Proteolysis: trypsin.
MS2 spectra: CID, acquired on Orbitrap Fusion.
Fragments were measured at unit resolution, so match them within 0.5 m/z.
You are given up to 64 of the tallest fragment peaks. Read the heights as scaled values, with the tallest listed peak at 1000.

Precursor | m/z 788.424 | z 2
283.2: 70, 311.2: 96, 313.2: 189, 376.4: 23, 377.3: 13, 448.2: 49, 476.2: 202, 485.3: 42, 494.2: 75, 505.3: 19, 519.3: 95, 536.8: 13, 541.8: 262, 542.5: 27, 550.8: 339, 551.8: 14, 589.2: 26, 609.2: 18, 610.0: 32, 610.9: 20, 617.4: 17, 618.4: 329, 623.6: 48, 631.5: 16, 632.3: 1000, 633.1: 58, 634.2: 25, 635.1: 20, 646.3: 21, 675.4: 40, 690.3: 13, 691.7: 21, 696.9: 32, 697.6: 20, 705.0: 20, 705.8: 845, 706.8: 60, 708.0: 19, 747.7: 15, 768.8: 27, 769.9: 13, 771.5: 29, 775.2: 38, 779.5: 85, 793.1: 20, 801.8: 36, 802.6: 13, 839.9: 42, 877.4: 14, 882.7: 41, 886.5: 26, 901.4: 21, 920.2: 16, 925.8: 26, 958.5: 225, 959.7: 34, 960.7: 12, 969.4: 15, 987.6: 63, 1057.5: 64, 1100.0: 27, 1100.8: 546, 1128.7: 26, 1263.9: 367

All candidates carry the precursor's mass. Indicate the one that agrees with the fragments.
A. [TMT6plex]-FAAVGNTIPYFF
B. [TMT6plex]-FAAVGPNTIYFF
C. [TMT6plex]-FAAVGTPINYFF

The answer is [TMT6plex]-FAAVGPNTIYFF, option B.

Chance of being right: 99%
Peaks accounted for:
ion	m/z
y2	313.2
y3	476.2
y4	589.2
y7	901.4
y8	958.5
y9	1057.5
y10	1128.7
b2	448.2
b3	519.3
b4	618.4
b5	675.4
b7	886.5
b8	987.6
b9	1100.8
b10	1263.9
p-H2O++	779.5